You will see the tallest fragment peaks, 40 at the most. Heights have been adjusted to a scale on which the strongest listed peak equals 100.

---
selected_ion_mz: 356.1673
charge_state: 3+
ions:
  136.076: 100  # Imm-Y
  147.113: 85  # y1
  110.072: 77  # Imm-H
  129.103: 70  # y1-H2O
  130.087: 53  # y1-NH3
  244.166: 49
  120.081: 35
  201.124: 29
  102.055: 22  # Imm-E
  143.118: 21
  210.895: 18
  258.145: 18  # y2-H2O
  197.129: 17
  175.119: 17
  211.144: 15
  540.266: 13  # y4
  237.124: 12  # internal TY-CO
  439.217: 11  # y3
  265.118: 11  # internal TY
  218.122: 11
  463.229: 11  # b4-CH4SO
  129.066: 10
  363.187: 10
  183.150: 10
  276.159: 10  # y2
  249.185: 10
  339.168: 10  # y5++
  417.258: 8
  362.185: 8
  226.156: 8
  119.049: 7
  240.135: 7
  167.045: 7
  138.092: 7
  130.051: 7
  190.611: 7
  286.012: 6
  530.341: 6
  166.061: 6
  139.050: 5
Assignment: M(ox)EIHTYEK - 99%
Mods: oxidation on M1; Elemental formula: C46H71N11O16S; Calculated monoisotopic mass: 1065.4801 Da; Precursor mass error: -0.0 ppm; Explained intensity: 60%; Bonds covered: 5 of 7; Protein: Carboxypeptidase 1 (ypwA, P50848); Protein positions: 1-8; Protein's organism: Bacillus subtilis; Neutral mass: 1065.480 Da

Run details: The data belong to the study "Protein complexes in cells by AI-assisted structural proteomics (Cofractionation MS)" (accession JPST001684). The specimen is from Bacillus subtilis subsp. subtilis str. 168. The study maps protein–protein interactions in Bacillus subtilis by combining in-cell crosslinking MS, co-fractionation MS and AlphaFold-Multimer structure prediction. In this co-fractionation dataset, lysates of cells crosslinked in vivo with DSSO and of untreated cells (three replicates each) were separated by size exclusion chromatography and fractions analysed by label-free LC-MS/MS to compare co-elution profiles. Digest: trypsin. The measurements were made on Q Exactive.